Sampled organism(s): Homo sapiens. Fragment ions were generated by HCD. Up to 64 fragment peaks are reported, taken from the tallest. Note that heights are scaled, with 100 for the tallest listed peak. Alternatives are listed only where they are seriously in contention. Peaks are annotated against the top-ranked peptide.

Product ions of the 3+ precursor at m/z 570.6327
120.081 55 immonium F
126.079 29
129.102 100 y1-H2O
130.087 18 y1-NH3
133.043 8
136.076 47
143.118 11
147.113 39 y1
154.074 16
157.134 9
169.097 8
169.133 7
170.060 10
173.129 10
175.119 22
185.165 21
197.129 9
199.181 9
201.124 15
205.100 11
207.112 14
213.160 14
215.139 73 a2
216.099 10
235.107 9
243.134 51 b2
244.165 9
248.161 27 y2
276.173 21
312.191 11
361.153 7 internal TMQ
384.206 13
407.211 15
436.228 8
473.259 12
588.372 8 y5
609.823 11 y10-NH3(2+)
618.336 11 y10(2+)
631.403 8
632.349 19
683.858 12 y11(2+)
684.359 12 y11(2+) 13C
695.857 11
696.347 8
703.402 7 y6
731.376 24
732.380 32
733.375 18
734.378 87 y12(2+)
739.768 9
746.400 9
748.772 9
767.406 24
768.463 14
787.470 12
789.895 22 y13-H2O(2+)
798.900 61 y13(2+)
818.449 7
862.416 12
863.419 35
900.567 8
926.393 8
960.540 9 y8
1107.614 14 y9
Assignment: IETMQFEKDNLITK, probability 0.99
Mods: none | Theoretical neutral mass: 1708.8706 Da | Mass error: +3.3 ppm | Intensity explained: 49% | Bonds covered: 10 of 13 | From protein: A-kinase anchor protein 9 (AKAP9, Q99996) | Species: Homo sapiens | Measured neutral mass: 1708.876 Da